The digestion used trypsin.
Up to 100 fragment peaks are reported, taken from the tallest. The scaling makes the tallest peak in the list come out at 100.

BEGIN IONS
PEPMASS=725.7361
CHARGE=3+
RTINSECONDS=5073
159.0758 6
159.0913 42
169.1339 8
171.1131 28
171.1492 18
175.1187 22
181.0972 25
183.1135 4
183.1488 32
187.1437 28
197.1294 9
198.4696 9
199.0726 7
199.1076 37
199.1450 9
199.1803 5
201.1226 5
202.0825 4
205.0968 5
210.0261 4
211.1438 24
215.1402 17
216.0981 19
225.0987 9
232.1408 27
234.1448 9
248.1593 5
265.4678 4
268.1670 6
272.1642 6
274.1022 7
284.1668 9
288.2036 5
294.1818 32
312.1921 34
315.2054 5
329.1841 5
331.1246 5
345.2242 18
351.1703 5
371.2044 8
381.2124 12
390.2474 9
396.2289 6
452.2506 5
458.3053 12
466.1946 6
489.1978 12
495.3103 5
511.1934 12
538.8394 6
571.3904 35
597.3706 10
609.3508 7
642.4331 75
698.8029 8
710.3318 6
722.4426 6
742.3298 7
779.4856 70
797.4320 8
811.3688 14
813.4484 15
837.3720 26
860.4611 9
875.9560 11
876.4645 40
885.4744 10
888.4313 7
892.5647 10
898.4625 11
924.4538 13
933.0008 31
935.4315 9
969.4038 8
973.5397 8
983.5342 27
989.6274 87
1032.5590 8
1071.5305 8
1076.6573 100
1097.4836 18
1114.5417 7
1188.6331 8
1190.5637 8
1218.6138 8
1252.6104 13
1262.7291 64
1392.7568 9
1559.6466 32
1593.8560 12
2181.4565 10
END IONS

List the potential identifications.
IPTISASNEWSPLHALLIGR
Est. probability: 0.99

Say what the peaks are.
y1 175.12 | y2 232.14 | y3 345.22 | y4 458.31 | y5 571.39 | y6 642.43 | y7 779.49 | y7^2+ 390.25 | y8 892.56 | y9 989.63 | y9^2+ 495.31 | y10 1076.66 | y10^2+ 538.84 | y11 1262.73 | y16^2+ 875.96 | b2 211.14 | b3 312.19 | b3-H2O 294.18 | a2 183.15 | int SA 159.08 | int IG 171.11 | int PT-H2O 181.10 | int IS-H2O 183.11 | int TI-CO 187.14 | int TI-H2O 197.13 | int PT 199.11 | int IS 201.12 | int SN 202.08 | int TI 215.14 | int SNE 331.12 | immonium W 159.09

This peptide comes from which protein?
Glycine amidinotransferase, mitochondrial (SMACR_06919, A0A8S8ZS72), residues 37 to 56.

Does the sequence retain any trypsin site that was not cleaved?
Zero missed sites.

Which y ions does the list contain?
y1, y2, y3, y4, y5, y6, y7, y8, y9, y10, y11 and y16.